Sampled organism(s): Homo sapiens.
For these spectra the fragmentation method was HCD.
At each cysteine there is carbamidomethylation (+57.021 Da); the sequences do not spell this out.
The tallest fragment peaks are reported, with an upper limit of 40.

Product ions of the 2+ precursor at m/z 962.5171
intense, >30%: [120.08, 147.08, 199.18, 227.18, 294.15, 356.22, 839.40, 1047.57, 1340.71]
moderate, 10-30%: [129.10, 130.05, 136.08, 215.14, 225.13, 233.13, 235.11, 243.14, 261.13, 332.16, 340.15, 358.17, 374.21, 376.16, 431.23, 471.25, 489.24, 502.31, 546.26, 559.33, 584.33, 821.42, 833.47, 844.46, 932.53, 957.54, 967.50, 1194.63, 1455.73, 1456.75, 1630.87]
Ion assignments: 120.08 F immonium; 130.05 y1-NH3; 136.08 Y immonium; 147.08 y1; 199.18 a2; 215.14 int(LE-CO); 225.13 int(LE-H2O); 227.18 b2; 233.13 int(PY-CO); 235.11 int(YA); 243.14 int(LE); 261.13 int(PY); 294.15 y2; 332.16 int(PYA); 340.15 int(EID-H2O); 356.22 b3; 358.17 int(EID); 374.21 int(PYL); 376.16 int(DPY); 431.23 int(PYAV); 471.25 int(LEID); 489.24 int(IDPY); 502.31 int(PYLK); 546.26 int(PYAVD); 584.33 b5; 839.40 y7; 844.46 b7; 957.54 b8; 967.50 y8; 1340.71 y11; 1455.73 y12
Candidates:
1. LLEIDPYLKPYAVDFQ	confident, 99%
Calculated mass: 1923.0030 Da; Precursor error: +8.7 ppm; Matched intensity: 87%; Protein match: 1,4-alpha-glucan-branching enzyme (GBE1, Q04446); Organism: Homo sapiens; Measured neutral mass: 1923.020 Da